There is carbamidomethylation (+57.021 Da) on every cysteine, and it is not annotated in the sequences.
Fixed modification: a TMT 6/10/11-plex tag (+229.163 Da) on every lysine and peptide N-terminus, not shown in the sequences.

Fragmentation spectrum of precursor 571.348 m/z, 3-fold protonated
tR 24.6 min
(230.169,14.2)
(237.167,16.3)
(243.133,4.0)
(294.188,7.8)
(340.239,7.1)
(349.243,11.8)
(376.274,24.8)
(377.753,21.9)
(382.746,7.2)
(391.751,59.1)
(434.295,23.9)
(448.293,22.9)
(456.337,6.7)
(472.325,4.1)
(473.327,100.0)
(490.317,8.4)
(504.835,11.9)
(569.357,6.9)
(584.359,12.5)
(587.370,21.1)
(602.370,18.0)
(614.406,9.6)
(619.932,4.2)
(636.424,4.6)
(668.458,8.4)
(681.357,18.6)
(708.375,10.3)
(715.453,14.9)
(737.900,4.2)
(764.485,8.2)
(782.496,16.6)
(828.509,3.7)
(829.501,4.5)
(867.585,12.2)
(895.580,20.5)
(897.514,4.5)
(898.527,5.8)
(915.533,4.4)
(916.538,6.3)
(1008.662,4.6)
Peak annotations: 376.274: y1+ +K | 490.317: y3+ +GG | 587.370: y4+ +P | 294.188: y4++ | 614.406: b4+ | 915.533: b7+ +VDS | 569.357: y4-H2O+ | 897.514: b7-H2O+ | 230.169: intact tag
Peptide: LTAVVDSPIPGGK
Posterior probability: 90%
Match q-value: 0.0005
Protein: lytic cellulose monooxygenase (C4-dehydrogenating) (CTHT_0031380, G0S4L0)
Taxon: Chaetomium thermophilum

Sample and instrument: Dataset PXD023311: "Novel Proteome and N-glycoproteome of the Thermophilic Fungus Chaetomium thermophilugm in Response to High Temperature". Species sampled: Thermochaetoides thermophila. Sample details: strain: CGMCC 3.17990; material: mycelium; medium: CCM medium; time: 3 days growth; temperature: 30, 50 and 55 °C mixed in one TMT set; fraction: 14. enzyme=trypsin. Fragmentation: HCD; instrument: Q Exactive Plus.